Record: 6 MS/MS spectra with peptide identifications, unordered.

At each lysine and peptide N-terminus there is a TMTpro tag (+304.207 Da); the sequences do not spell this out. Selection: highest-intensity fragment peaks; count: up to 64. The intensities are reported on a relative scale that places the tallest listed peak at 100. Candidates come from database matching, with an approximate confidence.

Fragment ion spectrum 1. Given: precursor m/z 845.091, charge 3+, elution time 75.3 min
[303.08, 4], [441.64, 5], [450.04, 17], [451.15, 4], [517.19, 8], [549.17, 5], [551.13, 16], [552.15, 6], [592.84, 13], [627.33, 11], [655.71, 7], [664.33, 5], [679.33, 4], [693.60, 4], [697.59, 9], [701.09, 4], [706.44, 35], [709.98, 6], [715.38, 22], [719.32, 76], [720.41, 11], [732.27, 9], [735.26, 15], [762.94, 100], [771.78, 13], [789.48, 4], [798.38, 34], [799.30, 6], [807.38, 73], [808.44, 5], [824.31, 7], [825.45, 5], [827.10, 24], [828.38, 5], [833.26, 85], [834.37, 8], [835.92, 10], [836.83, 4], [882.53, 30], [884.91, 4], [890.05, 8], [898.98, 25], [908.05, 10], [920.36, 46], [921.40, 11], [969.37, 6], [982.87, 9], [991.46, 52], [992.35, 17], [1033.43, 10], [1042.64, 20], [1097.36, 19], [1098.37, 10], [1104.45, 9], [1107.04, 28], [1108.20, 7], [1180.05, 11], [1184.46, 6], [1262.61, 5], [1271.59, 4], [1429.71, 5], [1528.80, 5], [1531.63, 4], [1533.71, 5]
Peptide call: GAGSSAFSQSSGTLASNPATFQR
Certainty: 99%
Competing matches: nothing close
Modified residues: only the fixed ones | Organism: Homo sapiens
Peak assignments:
[303.08, 4] y2, [441.64, 5] n/a, [450.04, 17] y3, [451.15, 4] y3+i, [517.19, 8] n/a, [549.17, 5] n/a, [551.13, 16] y4, [552.15, 6] y4+i, [592.84, 13] b10^2, [627.33, 11] b11-H2O^2, [655.71, 7] b12-H2O^2, [664.33, 5] b5, [679.33, 4] n/a, [693.60, 4] n/a, [697.59, 9] n/a, [701.09, 4] n/a, [706.44, 35] b13-H2O^2, [709.98, 6] y14-H2O^2, [715.38, 22] b13^2, [719.32, 76] y6, [720.41, 11] y6+i, [732.27, 9] n/a, [735.26, 15] b6, [762.94, 100] b14-H2O^2, [771.78, 13] b14^2, [789.48, 4] n/a, [798.38, 34] b15-H2O^2, [799.30, 6] n/a, [807.38, 73] b15^2, [808.44, 5] n/a, [824.31, 7] n/a, [825.45, 5] n/a, [827.10, 24] n/a, [828.38, 5] n/a, [833.26, 85] y7, [834.37, 8] y7+i, [835.92, 10] n/a, [836.83, 4] n/a, [882.53, 30] b7, [884.91, 4] n/a, [890.05, 8] n/a, [898.98, 25] b17-H2O^2, [908.05, 10] b17^2, [920.36, 46] y8, [921.40, 11] y8+i, [969.37, 6] b8, [982.87, 9] b19-H2O^2, [991.46, 52] y9, [992.35, 17] y9+i, [1033.43, 10] b20-H2O^2, [1042.64, 20] b20^2, [1097.36, 19] b9, [1098.37, 10] b9+i, [1104.45, 9] y10, [1107.04, 28] b21-H2O^2, [1108.20, 7] n/a, [1180.05, 11] b22^2, [1184.46, 6] b10, [1262.61, 5] y12, [1271.59, 4] b11, [1429.71, 5] b13, [1528.80, 5] n/a, [1531.63, 4] n/a, [1533.71, 5] n/a

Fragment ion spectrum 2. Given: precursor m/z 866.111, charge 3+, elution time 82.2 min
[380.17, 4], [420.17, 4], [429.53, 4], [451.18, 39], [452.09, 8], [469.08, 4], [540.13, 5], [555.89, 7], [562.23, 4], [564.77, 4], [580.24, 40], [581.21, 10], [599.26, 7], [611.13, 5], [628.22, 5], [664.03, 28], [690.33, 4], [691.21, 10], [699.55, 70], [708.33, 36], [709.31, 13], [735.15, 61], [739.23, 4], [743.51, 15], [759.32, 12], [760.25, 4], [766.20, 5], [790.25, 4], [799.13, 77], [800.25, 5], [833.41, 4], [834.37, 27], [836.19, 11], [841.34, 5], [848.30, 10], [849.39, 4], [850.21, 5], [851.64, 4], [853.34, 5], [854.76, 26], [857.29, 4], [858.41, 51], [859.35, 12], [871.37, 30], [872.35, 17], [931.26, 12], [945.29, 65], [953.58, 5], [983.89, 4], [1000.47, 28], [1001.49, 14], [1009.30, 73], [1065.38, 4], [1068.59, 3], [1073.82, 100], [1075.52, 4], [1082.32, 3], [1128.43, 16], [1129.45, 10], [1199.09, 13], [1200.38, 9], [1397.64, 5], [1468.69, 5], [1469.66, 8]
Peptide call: DHAMVPLEEAAQEYQEK
Certainty: 99%
Competing matches: nothing close
Modified residues: only the fixed ones | Organism: Homo sapiens
Peak assignments:
[380.17, 4] b4^2, [420.17, 4] b1, [429.53, 4] n/a, [451.18, 39] y1, [452.09, 8] y1+i, [469.08, 4] n/a, [540.13, 5] n/a, [555.89, 7] n/a, [562.23, 4] y2-H2O, [564.77, 4] y6^2, [580.24, 40] y2, [581.21, 10] y2+i, [599.26, 7] b8^2, [611.13, 5] n/a, [628.22, 5] b3, [664.03, 28] b9^2, [690.33, 4] n/a, [691.21, 10] y9-H2O^2 or y3-NH3, [699.55, 70] b10^2, [708.33, 36] y3, [709.31, 13] y3+i, [735.15, 61] b11^2, [739.23, 4] n/a, [743.51, 15] n/a, [759.32, 12] b4, [760.25, 4] b4+i, [766.20, 5] n/a, [790.25, 4] n/a, [799.13, 77] b12^2, [800.25, 5] n/a, [833.41, 4] n/a, [834.37, 27] n/a, [836.19, 11] n/a, [841.34, 5] n/a, [848.30, 10] n/a, [849.39, 4] n/a, [850.21, 5] n/a, [851.64, 4] n/a, [853.34, 5] y4-H2O, [854.76, 26] b13-H2O^2 or b13-NH3^2, [857.29, 4] n/a, [858.41, 51] b5, [859.35, 12] b5+i, [871.37, 30] y4, [872.35, 17] y4+i, [931.26, 12] n/a, [945.29, 65] b14^2, [953.58, 5] n/a, [983.89, 4] n/a, [1000.47, 28] y5, [1001.49, 14] y5+i, [1009.30, 73] b15^2, [1065.38, 4] n/a, [1068.59, 3] b7, [1073.82, 100] b16^2, [1075.52, 4] n/a, [1082.32, 3] n/a, [1128.43, 16] y6, [1129.45, 10] y6+i, [1199.09, 13] n/a, [1200.38, 9] n/a, [1397.64, 5] b10, [1468.69, 5] b11, [1469.66, 8] n/a

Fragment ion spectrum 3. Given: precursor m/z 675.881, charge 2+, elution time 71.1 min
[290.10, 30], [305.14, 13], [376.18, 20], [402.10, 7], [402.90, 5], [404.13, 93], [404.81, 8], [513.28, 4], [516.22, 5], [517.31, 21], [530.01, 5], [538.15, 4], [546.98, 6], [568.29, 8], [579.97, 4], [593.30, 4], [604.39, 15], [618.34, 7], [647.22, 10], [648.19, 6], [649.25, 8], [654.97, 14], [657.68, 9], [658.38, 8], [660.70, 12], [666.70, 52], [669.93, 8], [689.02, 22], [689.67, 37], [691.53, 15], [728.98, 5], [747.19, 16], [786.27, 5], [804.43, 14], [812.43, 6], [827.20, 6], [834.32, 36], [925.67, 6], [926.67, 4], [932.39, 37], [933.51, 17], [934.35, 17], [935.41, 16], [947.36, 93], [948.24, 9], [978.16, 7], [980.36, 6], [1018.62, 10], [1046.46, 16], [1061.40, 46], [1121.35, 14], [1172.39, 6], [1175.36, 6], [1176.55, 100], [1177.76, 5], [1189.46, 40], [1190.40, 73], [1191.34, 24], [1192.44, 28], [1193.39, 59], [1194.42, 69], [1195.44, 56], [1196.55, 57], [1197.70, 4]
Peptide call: VISSLQEDR
Certainty: 99%
Competing matches: nothing close
Modified residues: only the fixed ones
Peak assignments:
[290.10, 30] y2, [305.14, 13] n/a, [376.18, 20] a1, [402.10, 7] y3-NH3, [402.90, 5] n/a, [404.13, 93] b1, [404.81, 8] n/a, [513.28, 4] n/a, [516.22, 5] n/a, [517.31, 21] b2, [530.01, 5] n/a, [538.15, 4] n/a, [546.98, 6] n/a, [568.29, 8] n/a, [579.97, 4] n/a, [593.30, 4] n/a, [604.39, 15] b3, [618.34, 7] n/a, [647.22, 10] n/a, [648.19, 6] n/a, [649.25, 8] n/a, [654.97, 14] n/a, [657.68, 9] n/a, [658.38, 8] n/a, [660.70, 12] n/a, [666.70, 52] prec-H2O^2, [669.93, 8] n/a, [689.02, 22] n/a, [689.67, 37] n/a, [691.53, 15] n/a, [728.98, 5] n/a, [747.19, 16] y6, [786.27, 5] n/a, [804.43, 14] b5, [812.43, 6] n/a, [827.20, 6] n/a, [834.32, 36] y7, [925.67, 6] n/a, [926.67, 4] n/a, [932.39, 37] b6, [933.51, 17] b6+i, [934.35, 17] n/a, [935.41, 16] n/a, [947.36, 93] y8, [948.24, 9] y8+i, [978.16, 7] n/a, [980.36, 6] n/a, [1018.62, 10] n/a, [1046.46, 16] n/a, [1061.40, 46] b7, [1121.35, 14] n/a, [1172.39, 6] n/a, [1175.36, 6] n/a, [1176.55, 100] b8, [1177.76, 5] n/a, [1189.46, 40] n/a, [1190.40, 73] n/a, [1191.34, 24] n/a, [1192.44, 28] n/a, [1193.39, 59] n/a, [1194.42, 69] n/a, [1195.44, 56] n/a, [1196.55, 57] n/a, [1197.70, 4] n/a

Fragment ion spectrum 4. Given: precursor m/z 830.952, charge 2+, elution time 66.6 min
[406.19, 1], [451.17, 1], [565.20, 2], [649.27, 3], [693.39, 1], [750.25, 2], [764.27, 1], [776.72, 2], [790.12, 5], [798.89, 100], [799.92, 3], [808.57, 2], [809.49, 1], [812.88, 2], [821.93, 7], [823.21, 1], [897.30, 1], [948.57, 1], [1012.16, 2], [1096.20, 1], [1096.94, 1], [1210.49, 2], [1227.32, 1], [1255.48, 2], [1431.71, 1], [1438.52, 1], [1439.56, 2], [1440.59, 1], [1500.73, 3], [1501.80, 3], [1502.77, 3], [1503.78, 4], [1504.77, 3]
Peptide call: TGWTM(+15.99)AQNK
Certainty: 90%
Competing matches: nothing close
Modified residues: oxidation on M5 | Organism: Homo sapiens
Peak assignments:
[406.19, 1] n/a, [451.17, 1] y1, [565.20, 2] y2, [649.27, 3] b3, [693.39, 1] n/a, [750.25, 2] b4, [764.27, 1] n/a, [776.72, 2] n/a, [790.12, 5] n/a, [798.89, 100] n/a, [799.92, 3] n/a, [808.57, 2] n/a, [809.49, 1] n/a, [812.88, 2] n/a, [821.93, 7] prec-H2O^2, [823.21, 1] n/a, [897.30, 1] b5, [948.57, 1] n/a, [1012.16, 2] n/a, [1096.20, 1] n/a, [1096.94, 1] n/a, [1210.49, 2] b8, [1227.32, 1] n/a, [1255.48, 2] n/a, [1431.71, 1] n/a, [1438.52, 1] n/a, [1439.56, 2] n/a, [1440.59, 1] n/a, [1500.73, 3] n/a, [1501.80, 3] n/a, [1502.77, 3] n/a, [1503.78, 4] n/a, [1504.77, 3] n/a

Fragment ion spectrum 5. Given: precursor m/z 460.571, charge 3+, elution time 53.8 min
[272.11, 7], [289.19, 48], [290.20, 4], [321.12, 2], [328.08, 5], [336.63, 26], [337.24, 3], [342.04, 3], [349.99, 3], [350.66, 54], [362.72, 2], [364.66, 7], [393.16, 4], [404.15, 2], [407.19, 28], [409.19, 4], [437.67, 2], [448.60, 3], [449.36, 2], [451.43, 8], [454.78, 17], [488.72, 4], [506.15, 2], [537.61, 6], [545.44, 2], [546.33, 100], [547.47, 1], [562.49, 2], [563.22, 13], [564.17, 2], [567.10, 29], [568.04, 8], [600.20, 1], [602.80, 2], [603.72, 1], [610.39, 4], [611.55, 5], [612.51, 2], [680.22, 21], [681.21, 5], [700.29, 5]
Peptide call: SNGHIYDNR
Certainty: 99%
Competing matches: nothing close
Modified residues: only the fixed ones | Organism: Homo sapiens
Peak assignments:
[272.11, 7] n/a, [289.19, 48] y2, [290.20, 4] n/a, [321.12, 2] n/a, [328.08, 5] n/a, [336.63, 26] n/a, [337.24, 3] n/a, [342.04, 3] n/a, [349.99, 3] n/a, [350.66, 54] b4^2, [362.72, 2] n/a, [364.66, 7] n/a, [393.16, 4] n/a, [404.15, 2] y3, [407.19, 28] b5^2, [409.19, 4] y6^2, [437.67, 2] n/a, [448.60, 3] n/a, [449.36, 2] n/a, [451.43, 8] n/a, [454.78, 17] prec-H2O^3, [488.72, 4] b6^2, [506.15, 2] n/a, [537.61, 6] n/a, [545.44, 2] n/a, [546.33, 100] b7^2, [547.47, 1] n/a, [562.49, 2] n/a, [563.22, 13] b3, [564.17, 2] b3+i, [567.10, 29] y4, [568.04, 8] y4+i, [600.20, 1] n/a, [602.80, 2] n/a, [603.72, 1] n/a, [610.39, 4] n/a, [611.55, 5] n/a, [612.51, 2] n/a, [680.22, 21] y5, [681.21, 5] y5+i, [700.29, 5] b4

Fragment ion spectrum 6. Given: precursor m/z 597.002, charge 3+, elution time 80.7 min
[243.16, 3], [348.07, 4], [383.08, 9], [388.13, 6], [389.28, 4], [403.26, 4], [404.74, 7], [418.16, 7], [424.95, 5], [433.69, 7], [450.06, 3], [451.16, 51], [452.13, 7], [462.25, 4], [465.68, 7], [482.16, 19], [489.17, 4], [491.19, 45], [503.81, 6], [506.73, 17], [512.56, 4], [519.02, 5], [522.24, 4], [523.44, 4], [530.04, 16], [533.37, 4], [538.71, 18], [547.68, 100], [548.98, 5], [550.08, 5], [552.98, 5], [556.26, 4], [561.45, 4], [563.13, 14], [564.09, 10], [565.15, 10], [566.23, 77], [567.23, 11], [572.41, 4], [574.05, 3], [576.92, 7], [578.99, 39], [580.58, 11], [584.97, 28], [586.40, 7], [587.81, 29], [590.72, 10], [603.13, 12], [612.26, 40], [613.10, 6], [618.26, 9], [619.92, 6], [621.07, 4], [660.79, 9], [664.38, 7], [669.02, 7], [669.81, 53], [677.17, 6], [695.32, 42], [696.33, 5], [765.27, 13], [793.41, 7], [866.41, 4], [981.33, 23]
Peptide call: LTVM(+15.99)TDLEDK
Certainty: 99%
Competing matches: nothing close
Modified residues: oxidation on M4 | Organism: Homo sapiens
Peak assignments:
[243.16, 3] n/a, [348.07, 4] y3^2, [383.08, 9] b4^2, [388.13, 6] n/a, [389.28, 4] n/a, [403.26, 4] n/a, [404.74, 7] n/a, [418.16, 7] b1, [424.95, 5] n/a, [433.69, 7] b5^2, [450.06, 3] n/a, [451.16, 51] y1, [452.13, 7] y1+i, [462.25, 4] y5^2, [465.68, 7] n/a, [482.16, 19] b6-H2O^2, [489.17, 4] n/a, [491.19, 45] a2 or b6^2, [503.81, 6] n/a, [506.73, 17] n/a, [512.56, 4] y6^2, [519.02, 5] n/a, [522.24, 4] n/a, [523.44, 4] n/a, [530.04, 16] n/a, [533.37, 4] n/a, [538.71, 18] b7-H2O^2, [547.68, 100] b7^2, [548.98, 5] n/a, [550.08, 5] n/a, [552.98, 5] n/a, [556.26, 4] n/a, [561.45, 4] n/a, [563.13, 14] n/a, [564.09, 10] n/a, [565.15, 10] n/a, [566.23, 77] y2, [567.23, 11] y2+i, [572.41, 4] n/a, [574.05, 3] n/a, [576.92, 7] n/a, [578.99, 39] n/a, [580.58, 11] n/a, [584.97, 28] n/a, [586.40, 7] y7^2, [587.81, 29] n/a, [590.72, 10] n/a, [603.13, 12] b8-H2O^2, [612.26, 40] b8^2, [613.10, 6] n/a, [618.26, 9] b3, [619.92, 6] n/a, [621.07, 4] n/a, [660.79, 9] b9-H2O^2, [664.38, 7] n/a, [669.02, 7] n/a, [669.81, 53] b9^2, [677.17, 6] n/a, [695.32, 42] y3, [696.33, 5] y3+i, [765.27, 13] b4, [793.41, 7] n/a, [866.41, 4] b5, [981.33, 23] b6

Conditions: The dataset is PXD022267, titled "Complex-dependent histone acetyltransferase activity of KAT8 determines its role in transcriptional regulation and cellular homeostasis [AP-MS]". The sample analysed here came from Homo sapiens. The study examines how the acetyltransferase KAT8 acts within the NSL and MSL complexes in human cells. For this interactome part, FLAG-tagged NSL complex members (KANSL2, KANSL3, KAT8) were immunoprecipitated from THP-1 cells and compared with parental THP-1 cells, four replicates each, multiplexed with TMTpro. Sample conditions: strain: THP-1; material: cells, anti-FLAG immunoprecipitate; treatment: anti-FLAG pull-down; mixed bait: parental, FLAG-KANSL2, FLAG-KANSL3, FLAG-KAT8. enzyme=trypsin. Instrument and fragmentation method: Orbitrap Fusion Lumos, CID. Low-resolution MS/MS; allow 0.5 m/z on fragment masses.